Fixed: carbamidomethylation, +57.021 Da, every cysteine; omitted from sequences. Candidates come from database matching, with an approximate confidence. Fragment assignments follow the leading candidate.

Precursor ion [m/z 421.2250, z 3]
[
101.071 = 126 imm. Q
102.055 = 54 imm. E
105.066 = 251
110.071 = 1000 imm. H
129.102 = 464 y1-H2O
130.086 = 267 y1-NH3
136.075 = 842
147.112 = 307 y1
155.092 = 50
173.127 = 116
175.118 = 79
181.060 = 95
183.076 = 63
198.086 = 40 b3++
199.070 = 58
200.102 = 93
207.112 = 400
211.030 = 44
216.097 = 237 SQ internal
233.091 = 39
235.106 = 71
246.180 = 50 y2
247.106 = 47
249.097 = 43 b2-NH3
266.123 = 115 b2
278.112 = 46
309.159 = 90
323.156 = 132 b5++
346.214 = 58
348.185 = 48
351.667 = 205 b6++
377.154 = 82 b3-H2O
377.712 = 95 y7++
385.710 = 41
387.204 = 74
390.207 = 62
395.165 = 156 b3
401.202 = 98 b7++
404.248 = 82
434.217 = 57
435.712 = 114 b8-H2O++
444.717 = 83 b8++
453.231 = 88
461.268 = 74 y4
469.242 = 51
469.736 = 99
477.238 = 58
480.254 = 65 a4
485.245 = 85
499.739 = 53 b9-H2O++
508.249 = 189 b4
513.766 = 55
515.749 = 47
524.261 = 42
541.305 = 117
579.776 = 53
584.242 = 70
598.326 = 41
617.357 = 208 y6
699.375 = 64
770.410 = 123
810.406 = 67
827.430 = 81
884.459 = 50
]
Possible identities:
1. HQEIHGVSQVK 0.99
Modifications: none
Molecular formula: C54H88N18O17
Theoretical neutral mass: 1260.6575 Da
Share of listed intensity explained: 52%
Backbone bonds with an ion: 9 of 10
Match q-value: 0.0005
Protein: Sperm-associated antigen 8-like (LOC116306643, A0A6P8J3J4)
Position in protein: 148-158
Order not shown by the fragments: H1-Q2

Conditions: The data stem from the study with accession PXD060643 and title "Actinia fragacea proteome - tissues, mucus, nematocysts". The sample was sourced from Actinia fragacea. Protease for the digest: trypsin. Instrument: Q Exactive HF; fragmentation: HCD.